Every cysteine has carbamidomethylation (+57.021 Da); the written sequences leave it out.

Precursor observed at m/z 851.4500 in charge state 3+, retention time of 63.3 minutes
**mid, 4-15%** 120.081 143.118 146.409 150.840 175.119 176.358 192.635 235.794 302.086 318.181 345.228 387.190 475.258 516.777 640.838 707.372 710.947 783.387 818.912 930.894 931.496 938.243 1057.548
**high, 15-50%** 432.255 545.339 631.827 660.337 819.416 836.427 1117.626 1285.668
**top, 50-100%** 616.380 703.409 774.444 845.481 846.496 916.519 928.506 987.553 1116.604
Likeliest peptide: QHQTVLELTETGVEAAAASAISVAR
Confidence: confident, 99%
Modifications: none | Calculated monoisotopic mass: 2551.3242 Da | Error: +1.6 ppm | Bond coverage: 15 of 24 | Observed mass: 2551.328 Da
Fragment annotation:
- 845.481: y9
- 774.444: y8
- 916.519: y10
- 703.409: y7
- 1116.604: y12
- 987.553: y11
- 616.380: y6
- 432.255: y4
- 660.337: b12-H2O 2+
- 545.339: y5
- 836.427: b7
- 631.827: b11-H2O 2+
- 783.387: b14 2+
- 516.777: b9-H2O 2+
- 475.258: b8 2+
- 931.496: b8-H2O
- 818.912: b15 2+
- 640.838: b11 2+
- 707.372: b6
- 175.119: y1
- 345.228: y3

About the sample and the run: Sampled organism(s): Homo sapiens. Spectra were acquired by HCD fragmentation.